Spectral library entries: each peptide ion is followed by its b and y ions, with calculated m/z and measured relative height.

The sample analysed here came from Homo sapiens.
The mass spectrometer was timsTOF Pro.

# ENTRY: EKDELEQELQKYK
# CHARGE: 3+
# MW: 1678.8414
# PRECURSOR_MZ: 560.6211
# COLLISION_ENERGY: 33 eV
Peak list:
373.172 [453] b3
501.225 [999] b8^2
502.214 [325] b4
566.330 [226] y4
615.298 [378] b5
679.414 [546] y5
711.859 [488] y11^2
744.341 [52] b6
808.456 [877] y6
872.400 [453] b7
936.515 [151] y7
//

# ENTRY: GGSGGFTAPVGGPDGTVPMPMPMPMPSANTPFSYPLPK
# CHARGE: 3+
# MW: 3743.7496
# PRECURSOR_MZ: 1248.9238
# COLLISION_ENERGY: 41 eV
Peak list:
454.302 [458] y4
463.194 [488] b6
617.366 [398] y5
635.278 [789] b8
823.916 [541] y15^2
937.963 [864] y17^2
948.519 [496] y8
1052.009 [999] y19^2
1166.056 [601] y21^2
1414.660 [443] b17
//

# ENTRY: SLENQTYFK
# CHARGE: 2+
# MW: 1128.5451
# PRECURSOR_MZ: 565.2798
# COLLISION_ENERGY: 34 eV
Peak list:
330.166 [403] b3
457.245 [451] y3
558.292 [999] y4
686.351 [451] y5
800.394 [277] y6
836.378 [451] b7
929.436 [235] y7
983.447 [596] b8
//

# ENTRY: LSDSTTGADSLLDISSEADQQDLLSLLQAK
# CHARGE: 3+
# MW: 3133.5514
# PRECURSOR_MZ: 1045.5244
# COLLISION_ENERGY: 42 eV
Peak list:
459.293 [999] y4
572.377 [575] y5
605.278 [433] b6
659.409 [106] y6
662.299 [300] b7
686.378 [990] y12^2
733.336 [433] b8
772.493 [530] y7
786.417 [769] y14^2
848.363 [310] b9
1000.604 [362] y9
1048.479 [513] b11
1128.662 [619] y10
1144.105 [416] y21^2
1276.590 [283] b13
1371.748 [203] y12
1658.859 [265] y15
//

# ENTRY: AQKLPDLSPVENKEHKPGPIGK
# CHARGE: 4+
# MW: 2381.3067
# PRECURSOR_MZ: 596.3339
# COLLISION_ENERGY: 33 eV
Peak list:
441.282 [518] b4
471.293 [435] y5
538.335 [46] b5
568.345 [261] y6
602.844 [610] y11^2
653.362 [389] b6
667.365 [999] y12^2
716.899 [579] y13^2
765.425 [733] y14^2
808.941 [348] y15^2
833.499 [154] y8
962.542 [518] y9
1028.065 [328] y19^2
//

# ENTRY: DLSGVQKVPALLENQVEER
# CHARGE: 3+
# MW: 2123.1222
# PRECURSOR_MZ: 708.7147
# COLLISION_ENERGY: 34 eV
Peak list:
364.701 [999] b7^2
433.204 [479] y3
462.761 [663] b9^2
532.273 [730] y4
649.341 [495] y11^2
660.331 [546] y5
728.394 [76] b7
774.374 [831] y6
796.936 [646] b15^2
827.462 [504] b8
876.486 [806] y15^2
903.417 [655] y7
948.513 [185] y17^2
1016.501 [361] y8
1108.636 [697] b11
1129.585 [361] y9
1297.675 [227] y11
//

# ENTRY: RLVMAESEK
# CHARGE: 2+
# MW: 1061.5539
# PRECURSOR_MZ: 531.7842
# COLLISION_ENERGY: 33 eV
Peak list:
363.187 [999] y3
369.261 [376] b3
500.301 [300] b4
571.338 [616] b5
694.308 [413] y6
700.381 [646] b6
787.413 [353] b7
906.460 [721] y8
916.456 [631] b8
//

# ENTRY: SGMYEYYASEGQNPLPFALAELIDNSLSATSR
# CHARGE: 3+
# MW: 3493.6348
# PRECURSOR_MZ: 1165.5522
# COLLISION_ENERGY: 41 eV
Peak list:
262.151 [572] y2
276.101 [343] b3
363.199 [879] y3
434.236 [390] y4
521.268 [697] y5
568.207 [494] b5
634.352 [260] y6
653.336 [52] y12^2
688.854 [562] y13^2
721.384 [458] y7
731.271 [385] b6
745.396 [359] y14^2
780.915 [791] y15^2
835.427 [765] y8
894.334 [999] b7
902.976 [765] y17^2
950.454 [755] y9
965.371 [354] b8
1008.044 [593] y19^2
1052.403 [406] b9
1063.538 [458] y10
1065.066 [432] y20^2
1129.095 [520] y21^2
1157.605 [276] y22^2
1176.622 [448] y11
1181.446 [328] b10
1222.127 [146] y23^2
1238.467 [510] b11
1265.643 [323] y24^2
1301.161 [432] y25^2
1305.664 [146] y12
1376.702 [276] y13
1382.693 [276] y26^2
1480.568 [489] b13
1690.705 [57] b15
//

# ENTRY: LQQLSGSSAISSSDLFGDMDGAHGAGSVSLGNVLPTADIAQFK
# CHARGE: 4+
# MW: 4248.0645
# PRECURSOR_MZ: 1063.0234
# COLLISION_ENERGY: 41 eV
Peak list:
495.766 [494] y9^2
552.308 [612] y10^2
570.325 [494] b5
601.843 [671] y11^2
606.361 [924] y5
627.346 [424] b6
714.378 [295] b7
721.388 [301] y6
792.425 [344] y7
893.473 [231] y8
985.531 [317] b10
990.525 [999] y9
1072.563 [354] b11
1103.609 [322] y10
1159.595 [274] b12
1245.564 [344] b26^2
1316.721 [107] y12
1361.654 [102] b14
1524.204 [166] b32^2
//

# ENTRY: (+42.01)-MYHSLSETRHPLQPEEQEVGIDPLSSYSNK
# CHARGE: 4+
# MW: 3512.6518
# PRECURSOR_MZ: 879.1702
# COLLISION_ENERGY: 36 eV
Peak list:
348.188 [527] y3
448.230 [906] y8^2
505.743 [483] y9^2
511.251 [362] y4
590.796 [483] y11^2
640.330 [472] y12^2
642.793 [538] b10^2
685.315 [373] y6
798.399 [230] y7
811.891 [296] b13^2
860.417 [263] b14^2
895.452 [428] y8
946.450 [500] y17^2
989.460 [461] b16^2
1010.479 [176] y9
1053.489 [362] b17^2
1118.010 [999] b18^2
1123.563 [181] y10
1167.545 [291] b19^2
1180.584 [609] y11
1196.055 [489] b20^2
1252.597 [373] b21^2
1279.653 [313] y12
1312.651 [49] y23^2
//

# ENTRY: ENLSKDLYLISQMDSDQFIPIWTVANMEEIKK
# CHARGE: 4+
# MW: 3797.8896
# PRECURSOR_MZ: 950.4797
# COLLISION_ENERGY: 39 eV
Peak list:
482.243 [951] b8^2
538.785 [943] b9^2
595.327 [999] b10^2
674.850 [840] y11^2
687.331 [587] b6
702.872 [872] b12^2
731.392 [547] y12^2
768.392 [396] b13^2
777.417 [404] y6
779.919 [619] y13^2
800.415 [444] b7
825.906 [602] b14^2
891.460 [190] y7
963.478 [491] b8
1031.537 [761] y17^2
1061.566 [452] y9
1075.054 [468] y18^2
1076.562 [365] b9
1132.567 [317] y19^2
1162.614 [254] y10
1189.646 [500] b10
1198.087 [602] y20^2
1262.117 [824] y21^2
1305.633 [444] y22^2
1404.737 [174] b12
1558.830 [214] y13
//

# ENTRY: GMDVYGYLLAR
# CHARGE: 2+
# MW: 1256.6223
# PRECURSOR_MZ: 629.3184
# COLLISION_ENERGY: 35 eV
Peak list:
304.096 [502] b3
472.324 [350] y4
635.388 [497] y5
692.409 [736] y6
855.472 [999] y7
899.397 [292] b8
954.541 [485] y8
1069.568 [310] y9
//

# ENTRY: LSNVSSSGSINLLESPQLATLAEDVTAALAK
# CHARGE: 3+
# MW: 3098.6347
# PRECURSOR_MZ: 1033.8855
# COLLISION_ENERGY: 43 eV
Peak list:
315.166 [372] b3
402.271 [344] y4
414.235 [999] b4
473.308 [310] y5
501.267 [288] b5
551.311 [801] y11^2
574.356 [384] y6
588.299 [344] b6
637.354 [711] y13^2
673.424 [158] y7
675.331 [491] b7
732.352 [435] b8
788.451 [113] y8
806.451 [429] y16^2
849.967 [480] y17^2
914.489 [497] y18^2
917.494 [457] y9
932.468 [254] b10
971.031 [293] y19^2
988.531 [305] y10
1027.573 [237] y20^2
1046.511 [271] b11
1084.594 [102] y21^2
1101.615 [581] y11
1159.595 [327] b12
1202.663 [277] y12
1272.679 [198] b13
1273.700 [339] y13
1488.754 [265] b15
//